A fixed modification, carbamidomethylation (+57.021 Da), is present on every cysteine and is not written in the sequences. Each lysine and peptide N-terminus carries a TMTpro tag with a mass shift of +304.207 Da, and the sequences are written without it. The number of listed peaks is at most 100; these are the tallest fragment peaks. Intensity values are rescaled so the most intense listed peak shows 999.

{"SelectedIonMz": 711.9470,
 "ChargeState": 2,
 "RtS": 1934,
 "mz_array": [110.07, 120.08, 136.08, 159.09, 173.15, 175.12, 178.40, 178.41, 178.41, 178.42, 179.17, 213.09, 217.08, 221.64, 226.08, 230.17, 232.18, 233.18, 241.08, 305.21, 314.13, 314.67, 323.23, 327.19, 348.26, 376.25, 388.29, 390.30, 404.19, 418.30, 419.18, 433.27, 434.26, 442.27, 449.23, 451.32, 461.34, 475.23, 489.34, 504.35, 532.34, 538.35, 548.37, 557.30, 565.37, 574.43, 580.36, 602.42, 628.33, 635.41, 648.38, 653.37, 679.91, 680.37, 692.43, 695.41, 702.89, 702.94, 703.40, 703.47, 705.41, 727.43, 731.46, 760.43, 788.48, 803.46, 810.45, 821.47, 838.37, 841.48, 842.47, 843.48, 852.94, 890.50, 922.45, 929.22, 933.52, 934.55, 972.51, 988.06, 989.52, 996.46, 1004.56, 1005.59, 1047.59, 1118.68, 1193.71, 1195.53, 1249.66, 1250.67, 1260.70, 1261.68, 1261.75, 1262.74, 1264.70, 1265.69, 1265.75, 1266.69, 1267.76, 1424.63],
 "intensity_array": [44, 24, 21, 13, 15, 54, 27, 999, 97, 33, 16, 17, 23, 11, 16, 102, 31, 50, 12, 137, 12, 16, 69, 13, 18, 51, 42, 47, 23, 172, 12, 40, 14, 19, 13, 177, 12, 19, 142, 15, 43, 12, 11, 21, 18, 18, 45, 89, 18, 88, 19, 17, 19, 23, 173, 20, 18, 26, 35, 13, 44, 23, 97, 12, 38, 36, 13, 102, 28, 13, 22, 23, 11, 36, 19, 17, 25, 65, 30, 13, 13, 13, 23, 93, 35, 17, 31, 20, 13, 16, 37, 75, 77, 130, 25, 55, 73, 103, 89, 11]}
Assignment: LAIEGPSK [firm]
Mods: only the fixed ones
Molecular formula: C52[13C]14H113N11[15N]4O18
Monoisotopic mass: 1421.8739 Da
Error: +3.9 ppm
Explained intensity: 31%
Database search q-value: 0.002
Measured neutral mass: 1421.879 Da
Order not shown by the fragments: none
Matched peaks: 451.32 y1; 538.35 y2; 635.41 y3; 692.43 y4; 821.47 y5; 934.55 y6; 1005.59 y7; 418.30 b1; 489.34 b2; 602.42 b3; 731.46 b4; 788.48 b5; 803.46 y5-H2O; 390.30 a1; 461.34 a2; 574.43 a3; 703.47 a4; 702.94 prec-H2O²⁺; 305.21 cleaved tag

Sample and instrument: Taxon: Homo sapiens. Sample details: strain: HCT116; material: cell lysate; extract: soluble fraction after 48-58 °C heat gradient; multiplexed treatments: water control, O-acetyl-ADP-ribose, ADP-ribose, nicotinamide, NAD, AMP (1 mM each). Protease for the digest: trypsin. Spectra were acquired by HCD fragmentation; the instrument was Orbitrap Fusion Lumos.